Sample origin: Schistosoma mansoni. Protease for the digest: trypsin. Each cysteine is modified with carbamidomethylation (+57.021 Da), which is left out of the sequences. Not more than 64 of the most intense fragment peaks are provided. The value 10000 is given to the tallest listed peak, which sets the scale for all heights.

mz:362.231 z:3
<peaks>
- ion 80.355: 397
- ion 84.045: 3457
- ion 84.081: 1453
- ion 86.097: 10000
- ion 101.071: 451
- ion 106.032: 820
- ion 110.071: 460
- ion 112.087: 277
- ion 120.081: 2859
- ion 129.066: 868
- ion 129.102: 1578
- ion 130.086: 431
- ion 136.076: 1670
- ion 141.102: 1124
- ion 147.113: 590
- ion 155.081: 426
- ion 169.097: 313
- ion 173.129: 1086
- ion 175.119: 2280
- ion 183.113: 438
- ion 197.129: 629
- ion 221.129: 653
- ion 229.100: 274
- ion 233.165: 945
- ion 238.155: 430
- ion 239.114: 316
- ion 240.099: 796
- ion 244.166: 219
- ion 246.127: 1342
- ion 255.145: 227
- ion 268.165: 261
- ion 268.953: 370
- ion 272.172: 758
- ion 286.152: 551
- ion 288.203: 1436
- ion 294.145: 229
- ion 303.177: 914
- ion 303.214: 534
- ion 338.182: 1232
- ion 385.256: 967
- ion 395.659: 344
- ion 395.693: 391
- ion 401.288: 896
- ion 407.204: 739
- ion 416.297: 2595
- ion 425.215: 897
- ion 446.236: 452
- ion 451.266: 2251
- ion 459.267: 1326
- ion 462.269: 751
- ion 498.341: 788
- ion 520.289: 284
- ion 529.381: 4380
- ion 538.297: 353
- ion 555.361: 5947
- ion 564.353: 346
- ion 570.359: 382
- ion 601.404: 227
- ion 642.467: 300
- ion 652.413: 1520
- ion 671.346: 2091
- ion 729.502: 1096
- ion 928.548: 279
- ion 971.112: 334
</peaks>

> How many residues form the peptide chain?
The peptide is 9 residues long.

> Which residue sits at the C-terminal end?
Lysine (K).

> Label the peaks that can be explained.
m/z 147.113: y1 +K
m/z 303.214: y2 +R
m/z 416.297: y3 +I
m/z 529.381: y4 +L
m/z 642.467: y5 +L
m/z 729.502: y6 +S
m/z 129.102: y1-H2O
m/z 130.086: y1-NH3
m/z 239.114: b2-H2O
m/z 240.099: b2-NH3
m/z 338.182: b3-H2O
m/z 425.215: b4-H2O
m/z 538.297: b5-H2O
m/z 101.071: a1
m/z 84.045: immonium Q-NH3
m/z 84.081: immonium K-NH3
m/z 86.097: immonium L/I
m/z 112.087: immonium R-NH3

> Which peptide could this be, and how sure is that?
QQVSLLIRK
Conf.: confident

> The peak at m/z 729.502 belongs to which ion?
The peak at m/z 729.502 belongs to y6, i.e. the last 6 residues (SLLIRK), charge 1+.